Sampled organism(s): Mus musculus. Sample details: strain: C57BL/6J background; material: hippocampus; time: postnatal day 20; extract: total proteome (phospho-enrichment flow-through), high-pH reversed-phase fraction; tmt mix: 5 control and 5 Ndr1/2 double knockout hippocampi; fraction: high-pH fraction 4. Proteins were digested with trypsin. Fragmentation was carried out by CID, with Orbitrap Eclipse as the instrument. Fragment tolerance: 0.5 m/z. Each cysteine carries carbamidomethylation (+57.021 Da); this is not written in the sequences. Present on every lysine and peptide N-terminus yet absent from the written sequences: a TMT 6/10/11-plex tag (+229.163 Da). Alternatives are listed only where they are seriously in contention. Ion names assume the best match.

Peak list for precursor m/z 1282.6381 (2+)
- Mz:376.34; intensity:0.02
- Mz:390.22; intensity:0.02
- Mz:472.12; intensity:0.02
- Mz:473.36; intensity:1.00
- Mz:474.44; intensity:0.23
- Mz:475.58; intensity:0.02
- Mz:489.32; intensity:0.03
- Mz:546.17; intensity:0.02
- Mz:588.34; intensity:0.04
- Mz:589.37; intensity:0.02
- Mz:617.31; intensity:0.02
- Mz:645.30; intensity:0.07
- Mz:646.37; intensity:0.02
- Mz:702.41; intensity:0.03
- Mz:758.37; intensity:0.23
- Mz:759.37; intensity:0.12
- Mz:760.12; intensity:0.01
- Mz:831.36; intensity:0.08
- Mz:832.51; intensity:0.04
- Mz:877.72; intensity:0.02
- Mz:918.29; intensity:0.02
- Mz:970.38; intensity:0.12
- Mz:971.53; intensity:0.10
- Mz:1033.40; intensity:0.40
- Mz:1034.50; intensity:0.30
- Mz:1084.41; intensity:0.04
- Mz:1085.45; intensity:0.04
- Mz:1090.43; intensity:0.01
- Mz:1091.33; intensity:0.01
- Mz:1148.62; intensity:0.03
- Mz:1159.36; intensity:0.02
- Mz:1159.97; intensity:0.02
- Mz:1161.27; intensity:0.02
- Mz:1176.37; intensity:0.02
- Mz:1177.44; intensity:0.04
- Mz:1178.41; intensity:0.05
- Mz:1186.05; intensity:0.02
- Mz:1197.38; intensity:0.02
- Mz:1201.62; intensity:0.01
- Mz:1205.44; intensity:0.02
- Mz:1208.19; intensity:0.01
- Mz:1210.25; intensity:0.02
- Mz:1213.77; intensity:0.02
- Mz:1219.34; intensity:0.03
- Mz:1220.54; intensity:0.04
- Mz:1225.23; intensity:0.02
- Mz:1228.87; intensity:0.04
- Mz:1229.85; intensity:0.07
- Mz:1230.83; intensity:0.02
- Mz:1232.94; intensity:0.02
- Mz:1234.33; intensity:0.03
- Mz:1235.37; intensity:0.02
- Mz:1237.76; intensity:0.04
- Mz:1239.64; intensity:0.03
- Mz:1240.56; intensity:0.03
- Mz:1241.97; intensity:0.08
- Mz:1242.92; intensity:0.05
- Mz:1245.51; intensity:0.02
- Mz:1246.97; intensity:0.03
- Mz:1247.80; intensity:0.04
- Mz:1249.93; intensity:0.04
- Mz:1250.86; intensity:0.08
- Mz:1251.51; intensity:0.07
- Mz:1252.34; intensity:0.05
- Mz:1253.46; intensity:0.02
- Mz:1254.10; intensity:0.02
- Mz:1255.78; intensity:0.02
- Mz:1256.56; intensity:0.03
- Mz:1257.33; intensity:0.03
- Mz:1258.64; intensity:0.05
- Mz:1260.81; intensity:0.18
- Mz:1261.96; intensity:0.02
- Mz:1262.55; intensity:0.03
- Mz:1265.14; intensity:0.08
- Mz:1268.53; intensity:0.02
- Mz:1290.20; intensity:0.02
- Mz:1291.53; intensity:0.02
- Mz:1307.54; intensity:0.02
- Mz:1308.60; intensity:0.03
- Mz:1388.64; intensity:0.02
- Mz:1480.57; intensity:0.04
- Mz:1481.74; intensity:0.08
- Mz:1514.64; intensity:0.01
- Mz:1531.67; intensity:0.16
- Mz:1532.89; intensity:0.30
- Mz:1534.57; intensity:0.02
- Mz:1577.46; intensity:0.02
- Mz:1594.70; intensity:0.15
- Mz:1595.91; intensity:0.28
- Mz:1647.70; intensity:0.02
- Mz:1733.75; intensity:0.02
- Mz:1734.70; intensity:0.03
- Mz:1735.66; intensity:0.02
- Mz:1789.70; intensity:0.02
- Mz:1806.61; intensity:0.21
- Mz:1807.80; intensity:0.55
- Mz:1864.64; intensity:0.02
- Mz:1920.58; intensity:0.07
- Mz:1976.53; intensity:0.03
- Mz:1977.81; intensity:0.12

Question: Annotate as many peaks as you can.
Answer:
- 376.34: y1 +K
- 473.36: y2 +P
- 588.34: y3 +D
- 758.37: y5 +GI
- 970.38: y7 +PD
- 1084.41: y8 +N
- 1531.67: y12
- 489.32: b2 +CV
- 546.17: b3 +G
- 645.30: b4 +V
- 702.41: b5 +G
- 831.36: b6 +E
- 1033.40: b8 +SD
- 1177.44: b10 +GS
- 1480.57: b12 +IW[Trp->Kynurenin]
- 1594.70: b13 +N
- 1806.61: b15 +PD
- 1256.56: y9-H2O
- 1789.70: b15-NH3
- 1262.55: a11
- 474.44: y2 isotope
- 589.37: y3 isotope
- 646.37: b4 isotope
- 759.37: y5 isotope
- 832.51: b6 isotope
- 1034.50: b8 isotope

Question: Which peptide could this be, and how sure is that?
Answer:
#1 CVGVGESDGSIW[Trp->Kynurenin]NPDGIDPK (confidence 90%)

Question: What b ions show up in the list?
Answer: b2, b3, b4, b5, b6, b8, b10, b12, b13 and b15.

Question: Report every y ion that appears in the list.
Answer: y1, y2, y3, y5, y7, y8 and y12.

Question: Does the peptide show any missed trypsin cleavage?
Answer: None present.

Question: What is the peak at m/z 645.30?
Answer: m/z 645.30 is labelled b4, which refers to the first 4 residues (CVGV), charge 1+.